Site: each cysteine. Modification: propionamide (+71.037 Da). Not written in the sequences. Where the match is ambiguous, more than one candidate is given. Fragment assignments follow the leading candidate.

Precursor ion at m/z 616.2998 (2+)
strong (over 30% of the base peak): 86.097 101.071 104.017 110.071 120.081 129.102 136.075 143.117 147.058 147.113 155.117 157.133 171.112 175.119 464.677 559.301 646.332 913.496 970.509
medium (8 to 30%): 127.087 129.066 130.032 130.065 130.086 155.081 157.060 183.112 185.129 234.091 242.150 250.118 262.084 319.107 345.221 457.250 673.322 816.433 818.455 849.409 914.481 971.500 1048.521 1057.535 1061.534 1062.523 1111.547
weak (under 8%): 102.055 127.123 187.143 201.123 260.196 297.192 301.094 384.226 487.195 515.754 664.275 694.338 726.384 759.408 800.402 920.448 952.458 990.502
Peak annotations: 86.10 [imm(L/I)], 147.06 [a1], 175.12 [y1], 234.09 [a2], 262.08 [b2], 301.09 [b3-H2O], 319.11 [b3], 457.25 [y9 2+], 559.30 [y5], 646.33 [y6], 759.41 [y7], 816.43 [y8], 913.50 [y9], 970.51 [y10], 1057.54 [y11]
Peptide call: CSGPGLSPGMVR - near certain
PTMs: only the fixed ones
Calculated mass: 1230.5849 Da
Share of listed intensity explained: 33%
Bond coverage: 8 of 11
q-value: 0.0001
Source protein: Filamin-A (FLNA, P21333)
Order taken from the database: P8-V11

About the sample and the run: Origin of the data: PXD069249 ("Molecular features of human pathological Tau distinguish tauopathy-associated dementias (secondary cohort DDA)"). The sample under study is from Homo sapiens. The sample: material: brain tissue, Brodmann area 39; extract: sarkosyl-insoluble fraction; clinical group: corticobasal degeneration. The proteins underwent trypsin digestion. Fragmentation was carried out by HCD, with Q Exactive HF as the instrument.